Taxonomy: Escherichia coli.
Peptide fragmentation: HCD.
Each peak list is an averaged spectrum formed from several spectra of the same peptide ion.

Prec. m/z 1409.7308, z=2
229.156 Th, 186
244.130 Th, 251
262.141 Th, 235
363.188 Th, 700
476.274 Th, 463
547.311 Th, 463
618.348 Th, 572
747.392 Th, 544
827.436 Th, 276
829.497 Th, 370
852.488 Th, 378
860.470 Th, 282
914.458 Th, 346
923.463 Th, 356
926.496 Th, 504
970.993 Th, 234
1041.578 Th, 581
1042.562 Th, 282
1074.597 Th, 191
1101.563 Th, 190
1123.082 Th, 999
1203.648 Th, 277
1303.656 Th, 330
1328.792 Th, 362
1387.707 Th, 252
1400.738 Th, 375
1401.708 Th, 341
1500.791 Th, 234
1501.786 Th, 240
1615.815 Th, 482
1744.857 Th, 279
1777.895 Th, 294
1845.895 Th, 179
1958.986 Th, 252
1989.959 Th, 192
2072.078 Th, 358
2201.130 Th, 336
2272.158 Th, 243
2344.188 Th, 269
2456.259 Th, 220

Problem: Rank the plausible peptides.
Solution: IVFVDVRPDTMNIDETLIEAAITDK 99%

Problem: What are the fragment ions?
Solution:
| m/z | ion |
|---|---|
| 262.141 | y2 |
| 363.188 | y3 |
| 476.274 | y4 |
| 547.311 | y5 |
| 618.348 | y6 |
| 747.392 | y7 |
| 860.470 | y8 |
| 1074.597 | y10 |
| 1203.648 | y11 |
| 1777.895 | y16 |
| 1989.959 | y18 |
| 1123.082 | y20++ |
| 1303.656 | y23++ |
| 829.497 | b7 |
| 1041.578 | b9 |
| 1387.707 | b12 |
| 1500.791 | b13 |
| 1615.815 | b14 |
| 1744.857 | b15 |
| 1845.895 | b16 |
| 923.463 | b16++ |
| 1958.986 | b17 |
| 2072.078 | b18 |
| 2201.130 | b19 |
| 2272.158 | b20 |
| 2456.259 | b22 |
| 244.130 | y2-H2O |
| 914.458 | b16-H2O++ |
| 970.993 | b17-H2O++ |
| 1400.738 | precursor-H2O++ |
| 1501.786 | b13 M+1 |

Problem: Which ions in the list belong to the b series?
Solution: b7, b9, b12, b13, b14, b15, b16, b17, b18, b19, b20 and b22.